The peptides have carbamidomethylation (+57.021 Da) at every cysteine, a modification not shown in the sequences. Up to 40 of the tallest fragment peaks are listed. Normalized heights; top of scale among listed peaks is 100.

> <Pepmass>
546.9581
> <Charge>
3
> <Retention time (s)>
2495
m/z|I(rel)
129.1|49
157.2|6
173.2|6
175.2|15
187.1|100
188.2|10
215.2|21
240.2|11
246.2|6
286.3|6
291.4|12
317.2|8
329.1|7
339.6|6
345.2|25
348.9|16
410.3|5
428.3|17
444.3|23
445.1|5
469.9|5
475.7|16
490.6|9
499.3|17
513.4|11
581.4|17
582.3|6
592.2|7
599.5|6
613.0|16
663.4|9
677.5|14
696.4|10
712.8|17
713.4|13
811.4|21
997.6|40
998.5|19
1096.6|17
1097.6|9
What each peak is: 175.2 = y1 +R; 246.2 = y2 +A; 345.2 = y3 +V; 173.2 = y3^2+; 444.3 = y4 +V; 581.4 = y5 +H; 291.4 = y5^2+; 696.4 = y6 +D; 348.9 = y6^2+; 811.4 = y7 +D; 997.6 = y8 +W; 499.3 = y8^2+; 1096.6 = y9 +V; 613.0 = y10^2+ +K; 677.5 = y11^2+ +E; 712.8 = y12^2+ +A; 475.7 = y12^3+; 513.4 = y13^3+ +L; 215.2 = b2 +TL; 286.3 = b3 +A; 157.2 = y1-H2O; 187.1 = a2; 582.3 = y5 iso1; 998.5 = y8 iso1; 1097.6 = y9 iso1
Matches:
#1 TLAEKVWDDHVVAR (prob. 99%)
Precursor mass error: -0.1 ppm
Cleavages seen: 13 of 13
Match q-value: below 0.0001
Taxon: Mycolicibacterium smegmatis
Precursor neutral mass: 1637.852 Da
Order not fixed by the main ion series: none

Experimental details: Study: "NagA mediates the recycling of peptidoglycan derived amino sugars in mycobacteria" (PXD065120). In terms of species, the sample is from Mycolicibacterium smegmatis. Sample conditions: material: whole cells; medium: Middlebrook 7H9; time: mid-exponential phase (OD600 0.8); genotype: wild type. Digestion protease: trypsin. Analysis was carried out on Orbitrap Fusion. Expect fragment mass errors of up to 0.5 m/z.